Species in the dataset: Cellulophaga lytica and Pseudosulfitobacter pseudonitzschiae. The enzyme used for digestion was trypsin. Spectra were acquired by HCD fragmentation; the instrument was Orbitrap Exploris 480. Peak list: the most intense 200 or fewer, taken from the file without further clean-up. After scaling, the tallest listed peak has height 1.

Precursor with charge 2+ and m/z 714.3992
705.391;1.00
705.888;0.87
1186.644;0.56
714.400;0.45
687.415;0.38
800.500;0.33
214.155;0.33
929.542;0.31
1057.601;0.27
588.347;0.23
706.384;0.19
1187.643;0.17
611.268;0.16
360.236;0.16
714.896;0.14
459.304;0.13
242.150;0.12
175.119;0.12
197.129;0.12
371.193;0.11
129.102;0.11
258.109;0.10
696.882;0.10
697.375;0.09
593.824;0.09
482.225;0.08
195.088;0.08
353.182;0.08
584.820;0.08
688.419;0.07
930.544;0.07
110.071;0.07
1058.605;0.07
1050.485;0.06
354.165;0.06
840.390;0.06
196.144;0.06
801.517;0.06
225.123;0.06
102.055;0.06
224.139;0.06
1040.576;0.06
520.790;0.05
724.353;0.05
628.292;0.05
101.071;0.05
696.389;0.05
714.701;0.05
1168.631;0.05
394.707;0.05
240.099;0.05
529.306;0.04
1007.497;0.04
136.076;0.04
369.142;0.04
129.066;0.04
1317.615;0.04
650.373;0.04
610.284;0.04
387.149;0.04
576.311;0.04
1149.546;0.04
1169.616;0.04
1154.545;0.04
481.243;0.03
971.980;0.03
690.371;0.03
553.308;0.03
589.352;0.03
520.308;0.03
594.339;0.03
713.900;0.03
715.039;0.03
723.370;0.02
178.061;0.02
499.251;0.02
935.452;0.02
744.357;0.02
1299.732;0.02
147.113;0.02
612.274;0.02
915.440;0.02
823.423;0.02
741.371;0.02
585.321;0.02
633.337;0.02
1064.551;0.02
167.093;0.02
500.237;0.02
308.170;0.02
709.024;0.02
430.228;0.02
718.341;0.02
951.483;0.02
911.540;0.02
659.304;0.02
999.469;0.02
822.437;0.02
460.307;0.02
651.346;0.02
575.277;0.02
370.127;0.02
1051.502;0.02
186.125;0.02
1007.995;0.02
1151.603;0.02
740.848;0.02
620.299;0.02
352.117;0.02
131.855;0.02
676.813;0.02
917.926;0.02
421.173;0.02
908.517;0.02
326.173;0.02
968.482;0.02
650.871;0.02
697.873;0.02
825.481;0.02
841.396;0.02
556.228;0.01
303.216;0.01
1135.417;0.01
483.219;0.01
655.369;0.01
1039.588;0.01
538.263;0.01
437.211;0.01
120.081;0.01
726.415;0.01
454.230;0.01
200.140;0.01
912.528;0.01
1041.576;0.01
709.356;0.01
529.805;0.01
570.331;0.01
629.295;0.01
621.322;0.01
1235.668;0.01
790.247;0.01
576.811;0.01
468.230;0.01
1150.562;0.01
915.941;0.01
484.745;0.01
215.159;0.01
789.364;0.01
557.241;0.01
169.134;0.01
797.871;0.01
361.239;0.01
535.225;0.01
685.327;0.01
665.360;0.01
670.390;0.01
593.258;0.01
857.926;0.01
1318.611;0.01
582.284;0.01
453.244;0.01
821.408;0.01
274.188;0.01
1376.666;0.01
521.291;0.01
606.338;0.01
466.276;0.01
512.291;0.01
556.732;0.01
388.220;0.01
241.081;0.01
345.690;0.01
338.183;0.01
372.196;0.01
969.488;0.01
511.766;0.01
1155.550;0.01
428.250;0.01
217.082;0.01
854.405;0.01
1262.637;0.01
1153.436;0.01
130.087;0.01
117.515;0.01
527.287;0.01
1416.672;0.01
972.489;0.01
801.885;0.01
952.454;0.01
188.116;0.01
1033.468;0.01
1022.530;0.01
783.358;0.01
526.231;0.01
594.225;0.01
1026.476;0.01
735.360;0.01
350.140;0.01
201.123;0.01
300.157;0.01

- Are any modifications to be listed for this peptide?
  No, none to report.

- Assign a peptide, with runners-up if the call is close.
  QIEQEIVEVGKR
Posterior probability: 99%

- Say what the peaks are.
  175.119 y1 +R
303.216 y2 +K
360.236 y3 +G
459.304 y4 +V
588.347 y5 +E
687.415 y6 +V
800.500 y7 +I
929.542 y8 +E
1057.601 y9 +Q
529.306 y9²⁺
1186.644 y10 +E
593.824 y10²⁺
1299.732 y11 +I
650.373 y11²⁺
242.150 b2 +QI
371.193 b3 +E
499.251 b4 +Q
628.292 b5 +E
570.331 y5-H2O
670.390 y6-NH3
911.540 y8-H2O
1039.588 y9-H2O
1040.576 y9-NH3
520.790 y9-NH3²⁺
1168.631 y10-H2O
1169.616 y10-NH3
584.820 y10-H2O²⁺
224.139 b2-H2O
225.123 b2-NH3
353.182 b3-H2O
354.165 b3-NH3
481.243 b4-H2O
482.225 b4-NH3
610.284 b5-H2O
611.268 b5-NH3
723.370 b6-H2O
724.353 b6-NH3
822.437 b7-H2O
823.423 b7-NH3
951.483 b8-H2O
1235.668 b11-H2O
101.071 a1
214.155 a2
705.391 precursor-H2O²⁺
714.400 precursor²⁺
186.125 GK internal
240.099 EQ-H2O internal
258.109 EQ internal
369.142 EQE-H2O internal
387.149 EQE internal
500.237 IEQE internal
102.055 Imm-E
215.159 a2 iso1
361.239 y3 iso1
372.196 b3 iso1
460.307 y4 iso1
521.291 y9-NH3²⁺ iso1
529.805 y9²⁺ iso1
585.321 y10-H2O²⁺ iso1
589.352 y5 iso1
612.274 b5-NH3 iso1
629.295 b5 iso1
650.871 y11²⁺ iso1
688.419 y6 iso1
705.888 precursor-H2O²⁺ iso1
706.384 precursor-H2O²⁺ iso2
714.896 precursor²⁺ iso1
930.544 y8 iso1
1041.576 y9-NH3 iso1
1058.605 y9 iso1
1187.643 y10 iso1
Likely co-fragmented peptide: GHLETIHAYTNDQNLVDNMHSKYR [z=4] - b2 195.088, b3 308.170, y2 338.183, b4 437.211, y3 466.276, b5 538.263, y4 553.308, b6 651.346, y5 690.371, y6 821.408, y7 935.452, y8 1050.485, y9 1149.546, y10 1262.637